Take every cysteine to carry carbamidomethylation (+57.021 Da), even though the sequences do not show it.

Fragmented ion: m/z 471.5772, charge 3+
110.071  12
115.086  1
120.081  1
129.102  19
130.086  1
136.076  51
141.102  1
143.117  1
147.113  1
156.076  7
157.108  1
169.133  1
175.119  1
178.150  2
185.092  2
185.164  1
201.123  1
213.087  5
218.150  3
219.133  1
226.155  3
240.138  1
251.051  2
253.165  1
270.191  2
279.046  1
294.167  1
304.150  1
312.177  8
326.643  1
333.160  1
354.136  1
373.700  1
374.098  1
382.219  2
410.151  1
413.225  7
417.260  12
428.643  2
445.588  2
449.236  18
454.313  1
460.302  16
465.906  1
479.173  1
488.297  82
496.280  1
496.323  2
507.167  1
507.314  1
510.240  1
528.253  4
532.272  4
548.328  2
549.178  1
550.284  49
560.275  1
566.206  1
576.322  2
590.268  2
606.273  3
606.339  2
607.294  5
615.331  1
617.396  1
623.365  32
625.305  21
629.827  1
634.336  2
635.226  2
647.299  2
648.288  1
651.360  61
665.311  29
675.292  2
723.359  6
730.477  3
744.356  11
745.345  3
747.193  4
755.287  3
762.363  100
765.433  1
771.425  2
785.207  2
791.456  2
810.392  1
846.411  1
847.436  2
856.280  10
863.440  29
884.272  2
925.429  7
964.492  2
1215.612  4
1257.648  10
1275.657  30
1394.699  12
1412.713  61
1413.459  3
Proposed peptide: RLFAYPDTHRH
Match probability: 99%
Modifications: none
Molecular formula: C64H93N21O16
Mass error: -0.8 ppm
Matched intensity: 75%
Backbone bonds with an ion: 9 of 10
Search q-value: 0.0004
Residues whose order the peaks leave open: R1-L2
Peak identities: 156.076 [y1], 312.177 [y2], 449.236 [y3], 550.284 [y4], 665.311 [y5], 333.160 [y5++], 762.363 [y6], 925.429 [y7], 270.191 [b2], 417.260 [b3], 488.297 [b4], 651.360 [b5], 863.440 [b7], 964.492 [b8], 1257.648 [b10], 294.167 [y2-H2O], 532.272 [y4-H2O], 647.299 [y5-H2O], 648.288 [y5-NH3], 744.356 [y6-H2O], 253.165 [b2-NH3], 634.336 [b5-NH3], 846.411 [b7-NH3], 460.302 [a4], 623.365 [a5], 465.906 [precursor-NH3+++], 1412.713 [precursor], 185.092 [internal PD-CO], 213.087 [internal PD], 510.240 [internal DTHR], 607.294 [internal PDTHR], 110.071 [Imm-H], 120.081 [Imm-F], 136.076 [Imm-Y]

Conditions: The sample was prepared from Homo sapiens. Protease treatment was omitted before the peptides were measured. Analysis was carried out on Orbitrap Fusion Lumos.